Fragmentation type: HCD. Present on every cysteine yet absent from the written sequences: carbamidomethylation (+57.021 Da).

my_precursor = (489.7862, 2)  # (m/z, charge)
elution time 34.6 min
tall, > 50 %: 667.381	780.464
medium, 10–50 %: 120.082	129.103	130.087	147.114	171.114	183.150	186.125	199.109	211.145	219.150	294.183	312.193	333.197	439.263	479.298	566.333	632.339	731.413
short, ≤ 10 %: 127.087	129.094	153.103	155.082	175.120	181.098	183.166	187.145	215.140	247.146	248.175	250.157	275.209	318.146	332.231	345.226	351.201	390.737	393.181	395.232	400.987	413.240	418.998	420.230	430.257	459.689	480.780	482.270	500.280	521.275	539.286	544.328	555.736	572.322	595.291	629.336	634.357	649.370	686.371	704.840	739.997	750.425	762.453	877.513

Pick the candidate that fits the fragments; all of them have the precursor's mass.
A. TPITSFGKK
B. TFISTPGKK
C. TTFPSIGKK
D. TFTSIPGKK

Candidate A. Matched ions (b and y): 13 for A, 5 for B, 5 for C and 5 for D.

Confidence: 99%
Peak labels:
imm. F	120.082
y_1-H2O	129.103
y_1-NH3	130.087
y_1	147.114
a_2	171.114
b_2-H2O	181.098
internal PI-CO	183.150
internal GK	186.125
internal IT-CO	187.145
b_2	199.109
internal PI	211.145
internal IT	215.140
y_2	275.209
b_3-H2O	294.183
b_3	312.193
y_3	332.231
y_7^2+	390.737
internal TSFG	393.181
b_4-H2O	395.232
b_4	413.240
y_8-H2O^2+	430.257
y_8^2+	439.263
y_4	479.298
p-H2O^2+	480.780
y_5	566.333
b_6-H2O	629.336
y_6-H2O	649.370
y_6	667.381
y_7-H2O	762.453
y_7	780.464
y_8	877.513